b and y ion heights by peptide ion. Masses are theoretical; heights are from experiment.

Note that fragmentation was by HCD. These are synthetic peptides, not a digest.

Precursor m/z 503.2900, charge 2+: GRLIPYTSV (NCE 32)
* (118.086, 34) = y1
* (205.118, 93) = y2
* (214.130, 7) = b2
* (269.179, 36) = b5++
* (306.166, 10) = y3
* (327.214, 12) = b3
* (350.711, 3) = b6++
* (401.235, 8) = b7++
* (440.298, 100) = b4
* (537.351, 5) = b5
* (566.282, 14) = y5
* (700.414, 83) = b6
* (801.462, 53) = b7
* (888.494, 20) = b8

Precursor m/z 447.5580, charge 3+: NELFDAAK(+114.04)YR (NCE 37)
* (175.119, 45) = y1
* (244.093, 40) = b2
* (290.664, 3) = y3++
* (326.182, 5) = y4++
* (338.182, 100) = y2
* (357.177, 20) = b3
* (361.701, 5) = y5++
* (492.749, 1) = y7++
* (549.291, 1) = y8++
* (580.320, 83) = y3
* (619.272, 2) = b5
* (651.357, 72) = y4
* (722.394, 72) = y5
* (837.421, 71) = y6
* (984.490, 16) = y7

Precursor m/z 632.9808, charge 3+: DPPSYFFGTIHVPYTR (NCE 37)
* (175.119, 10) = y1
* (213.087, 23) = b2
* (276.167, 3) = y2
* (310.140, 6) = b3
* (386.709, 6) = y6++
* (397.172, 2) = b4
* (439.230, 4) = y3
* (443.251, 1) = y7++
* (522.285, 5) = y9++
* (536.283, 100) = y4
* (595.819, 7) = y10++
* (635.351, 27) = y5
* (669.354, 5) = y11++
* (750.885, 2) = y12++
* (772.410, 35) = y6
* (794.401, 3) = y13++
* (842.928, 3) = y14++
* (885.494, 10) = y7
* (986.542, 6) = y8
* (1043.563, 28) = y9
* (1190.632, 20) = y10
* (1337.700, 8) = y11
* (1500.763, 2) = y12
* (1587.795, 2) = y13

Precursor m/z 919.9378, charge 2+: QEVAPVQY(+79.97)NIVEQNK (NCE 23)
* (258.108, 6) = b2
* (261.156, 4) = y2
* (357.177, 15) = b3
* (428.214, 25) = b4
* (518.257, 15) = y4
* (617.325, 4) = y5
* (706.334, 100) = y11++
* (741.853, 43) = y12++
* (791.387, 5) = y13++
* (844.452, 5) = y7
* (1215.541, 18) = y9
* (1411.662, 55) = y11
* (1482.699, 20) = y12

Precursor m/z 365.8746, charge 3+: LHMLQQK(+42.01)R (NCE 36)
* (175.119, 40) = y1
* (251.150, 100) = b2
* (345.224, 27) = y2
* (382.191, 74) = b3
* (473.283, 16) = y3
* (495.275, 2) = b4
* (601.342, 2) = y4